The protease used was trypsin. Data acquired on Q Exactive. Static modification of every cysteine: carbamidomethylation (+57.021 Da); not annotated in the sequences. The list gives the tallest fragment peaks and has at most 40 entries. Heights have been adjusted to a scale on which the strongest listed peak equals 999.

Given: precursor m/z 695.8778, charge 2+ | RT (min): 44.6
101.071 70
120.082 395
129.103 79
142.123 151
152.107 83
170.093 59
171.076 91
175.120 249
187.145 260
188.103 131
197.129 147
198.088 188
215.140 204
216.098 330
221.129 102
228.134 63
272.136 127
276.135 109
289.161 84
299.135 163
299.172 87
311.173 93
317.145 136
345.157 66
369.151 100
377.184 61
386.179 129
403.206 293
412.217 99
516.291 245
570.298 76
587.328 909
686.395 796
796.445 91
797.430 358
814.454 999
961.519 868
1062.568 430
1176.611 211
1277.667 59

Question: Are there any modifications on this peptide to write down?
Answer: Negative.

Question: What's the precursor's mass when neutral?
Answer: Subtract 1.00728 from the m/z and multiply the result by 2: 1389.741 Da.

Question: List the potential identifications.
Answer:
- LTNTFQVAINNR: very high

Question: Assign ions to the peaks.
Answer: 101.07 (Q immonium), 120.08 (F immonium), 175.12 (y1), 187.15 (a2), 188.10 (internal TN-CO), 197.13 (b2-H2O), 198.09 (internal TN-H2O), 215.14 (b2), 216.10 (internal TN), 228.13 (internal QV), 272.14 (y2-NH3), 276.14 (internal FQ), 289.16 (y2), 299.14 (internal TNT-H2O), 299.17 (internal QVA), 311.17 (b3-H2O), 317.15 (internal TNT), 377.18 (internal TFQ), 386.18 (y3-NH3), 403.21 (y3), 412.22 (b4-H2O), 516.29 (y4), 570.30 (y5-NH3), 587.33 (y5), 686.40 (y6), 797.43 (y7-NH3), 814.45 (y7), 961.52 (y8), 1062.57 (y9), 1176.61 (y10), 1277.67 (y11)

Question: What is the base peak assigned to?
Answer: That peak, m/z 814.454, is y7: the last 7 residues (QVAINNR), charge 1+.